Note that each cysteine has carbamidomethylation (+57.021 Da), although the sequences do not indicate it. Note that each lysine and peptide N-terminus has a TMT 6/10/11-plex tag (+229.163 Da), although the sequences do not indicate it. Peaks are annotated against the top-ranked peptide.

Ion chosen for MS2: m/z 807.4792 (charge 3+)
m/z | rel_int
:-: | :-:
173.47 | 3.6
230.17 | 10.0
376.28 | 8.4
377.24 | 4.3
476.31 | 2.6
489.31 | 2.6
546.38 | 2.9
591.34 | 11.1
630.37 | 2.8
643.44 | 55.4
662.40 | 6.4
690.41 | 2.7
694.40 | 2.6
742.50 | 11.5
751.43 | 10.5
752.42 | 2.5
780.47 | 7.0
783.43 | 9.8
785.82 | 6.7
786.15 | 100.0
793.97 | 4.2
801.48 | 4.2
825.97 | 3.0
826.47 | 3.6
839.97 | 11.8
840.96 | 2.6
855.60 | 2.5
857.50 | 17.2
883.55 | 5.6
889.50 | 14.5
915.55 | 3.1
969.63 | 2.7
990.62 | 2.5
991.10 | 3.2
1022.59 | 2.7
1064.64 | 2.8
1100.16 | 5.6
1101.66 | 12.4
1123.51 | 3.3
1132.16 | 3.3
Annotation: 376.28 y1 +K, 546.38 y3 +GI, 643.44 y4 +P, 742.50 y5 +V, 969.63 y7 +NI, 915.55 y12^2+, 1022.59 y14^2+ +VD, 377.24 b1 +F, 476.31 b2 +V, 591.34 b3 +D, 690.41 b4 +V, 783.43 b9^2+, 839.97 b10^2+ +I, 889.50 b11^2+ +V, 857.50 y11-NH3^2+, 883.55 y12-CH4SO^2+, 662.40 a4, 786.15 prec-CH4SO^3+, 801.48 prec-H2O^3+, 230.17 cleaved tag
Sequence: FVDVM(ox)KEQNIVPGIK
Reliability: 99%
Next best: none in contention
Calculated monoisotopic mass: 2419.4117 Da; Bond coverage: 10 of 14; Protein: Fructose-bisphosphate aldolase 1, chloroplastic (ALDCHL, Q42690); Protein positions: 111-125; Taxon: Chlamydomonas reinhardtii; Residues whose order the peaks leave open: M5-Q8, G13-I14

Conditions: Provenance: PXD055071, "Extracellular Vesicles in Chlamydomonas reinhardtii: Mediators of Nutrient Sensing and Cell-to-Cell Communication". The sample originates from Chlamydomonas reinhardtii. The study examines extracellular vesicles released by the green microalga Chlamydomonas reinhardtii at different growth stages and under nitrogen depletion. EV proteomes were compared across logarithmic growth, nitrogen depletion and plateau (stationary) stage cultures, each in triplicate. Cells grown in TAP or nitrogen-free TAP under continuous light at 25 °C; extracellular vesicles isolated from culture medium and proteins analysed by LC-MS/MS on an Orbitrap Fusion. Recorded for this sample: material: extracellular vesicles from culture medium. The peptides come from proteins digested with trypsin. Acquired on Orbitrap Fusion with HCD.